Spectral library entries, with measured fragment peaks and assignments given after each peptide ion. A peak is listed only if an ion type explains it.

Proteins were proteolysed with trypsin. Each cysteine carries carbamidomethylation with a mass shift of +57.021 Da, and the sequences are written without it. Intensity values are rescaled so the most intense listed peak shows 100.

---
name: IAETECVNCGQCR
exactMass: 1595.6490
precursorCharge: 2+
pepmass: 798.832
peaks:
- [157.1338, 16, "a2"]
- [175.1183, 26, "y1"]
- [185.1281, 50, "b2"]
- [314.1719, 8, "b3"]
- [335.1469, 9, "y2"]
- [397.2106, 7, "b4-H2O"]
- [520.2291, 36, "y4"]
- [680.2587, 38, "y5"]
- [794.2991, 100, "y6"]
- [893.3663, 42, "y7"]
- [1053.4042, 53, "y8"]
- [1182.4340, 37, "y9"]
- [1283.4890, 52, "y10"]
- [1412.5208, 14, "y11"]
Estimated confidence: secure